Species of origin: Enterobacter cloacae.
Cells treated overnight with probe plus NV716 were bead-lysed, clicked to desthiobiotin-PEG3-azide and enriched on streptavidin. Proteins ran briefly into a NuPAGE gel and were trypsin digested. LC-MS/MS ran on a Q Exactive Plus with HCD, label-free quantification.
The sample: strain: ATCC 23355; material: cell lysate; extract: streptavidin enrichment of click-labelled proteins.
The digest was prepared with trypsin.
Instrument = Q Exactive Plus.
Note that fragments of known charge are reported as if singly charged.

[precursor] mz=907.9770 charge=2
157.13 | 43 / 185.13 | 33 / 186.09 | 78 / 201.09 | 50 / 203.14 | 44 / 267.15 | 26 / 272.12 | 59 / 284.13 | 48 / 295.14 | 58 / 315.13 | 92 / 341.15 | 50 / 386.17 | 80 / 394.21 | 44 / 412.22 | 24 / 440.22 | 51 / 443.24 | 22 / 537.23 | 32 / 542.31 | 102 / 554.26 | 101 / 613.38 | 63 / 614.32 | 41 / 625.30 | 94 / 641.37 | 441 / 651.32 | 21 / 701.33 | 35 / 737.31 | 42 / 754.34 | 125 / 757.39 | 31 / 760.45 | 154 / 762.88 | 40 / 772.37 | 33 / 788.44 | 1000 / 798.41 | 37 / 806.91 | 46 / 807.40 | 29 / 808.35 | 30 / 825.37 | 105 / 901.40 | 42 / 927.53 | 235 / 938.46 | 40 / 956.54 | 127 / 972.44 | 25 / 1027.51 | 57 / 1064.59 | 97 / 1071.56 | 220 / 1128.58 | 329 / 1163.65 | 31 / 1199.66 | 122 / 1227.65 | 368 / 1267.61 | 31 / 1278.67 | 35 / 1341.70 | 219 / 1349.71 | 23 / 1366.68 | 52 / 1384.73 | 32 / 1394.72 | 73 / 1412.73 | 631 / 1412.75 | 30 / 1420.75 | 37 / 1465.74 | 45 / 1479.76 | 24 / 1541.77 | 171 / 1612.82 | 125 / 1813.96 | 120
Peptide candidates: {"RQTGVVFPADGVNAEAIA": "99%"}
PTMs: none; Molecular formula: C79H127N23O26; Cleavages seen: 11 of 17; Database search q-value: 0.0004; Source protein: Gfo/Idh/MocA family oxidoreductase (HWQ14_08135, A0A7H8UCR8); Protein positions: 315-332; Stretches of unproven order: R1-V5, P8-A9, I17-A18
Matched peaks: y_2-18 (185.13) | int. NA (186.09) | int. AE (201.09) | y_2 (203.14) | int. DGV (272.12) | int. PAD (284.13) | int. NAE (315.13) | int. PADG (341.15) | int. DGVN (386.17) | int. PADGV (440.22) | b_5 (542.31) | int. PADGVN (554.26) | a_6 (613.38) | b_6 (641.37) | a_7 (760.45) | b_15-17^2 (762.88) | b_7 (788.44) | b_16^2 (806.91) | b_9 (956.54) | y_11 (1027.51) | b_10 (1071.56) | b_11 (1128.58) | a_12 (1199.66) | b_12 (1227.65) | b_13 (1341.70) | a_14 (1384.73) | b_14-18 (1394.72) | b_14 (1412.73) | b_15 (1541.77) | b_16 (1612.82)